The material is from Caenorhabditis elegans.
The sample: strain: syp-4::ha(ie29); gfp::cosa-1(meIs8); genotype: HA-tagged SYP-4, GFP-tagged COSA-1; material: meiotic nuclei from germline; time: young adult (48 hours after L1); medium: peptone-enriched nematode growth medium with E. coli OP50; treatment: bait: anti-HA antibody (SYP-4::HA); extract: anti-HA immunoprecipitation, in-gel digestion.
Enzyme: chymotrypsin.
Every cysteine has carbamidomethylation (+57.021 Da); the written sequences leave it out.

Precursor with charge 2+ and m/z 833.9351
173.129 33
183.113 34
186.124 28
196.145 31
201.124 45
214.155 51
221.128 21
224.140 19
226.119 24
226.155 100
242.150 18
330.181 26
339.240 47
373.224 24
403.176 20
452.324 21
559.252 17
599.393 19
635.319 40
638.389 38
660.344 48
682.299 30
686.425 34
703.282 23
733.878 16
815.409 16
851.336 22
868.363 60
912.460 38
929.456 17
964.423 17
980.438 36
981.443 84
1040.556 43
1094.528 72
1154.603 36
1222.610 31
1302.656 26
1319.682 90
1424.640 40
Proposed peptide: VTFPKLIGECGGKNF
ID confidence: 99%
Modified residues: only the fixed ones; Molecular formula: C76H119N19O21S; Calculated monoisotopic mass: 1665.8549 Da; Explained intensity: 64%; Bond coverage: 6 of 14; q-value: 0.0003; Protein's organism: Caenorhabditis elegans; Neutral mass: 1665.856 Da
Marked peaks: {"173.129": "a2", "183.113": "b2-H2O", "186.124": "internal-GK", "201.124": "b2", "226.155": "internal-PK", "330.181": "b3-H2O", "339.240": "internal-PKL", "373.224": "internal-FPK", "403.176": "internal-CGGK", "452.324": "internal-PKLI", "638.389": "internal-PKLIGE", "660.344": "y12++", "682.299": "y6", "686.425": "b6", "733.878": "y13++", "851.336": "y8-NH3", "868.363": "y8", "964.423": "y9-NH3", "981.443": "y9", "1094.528": "y10", "1302.656": "y12-NH3", "1319.682": "y12"}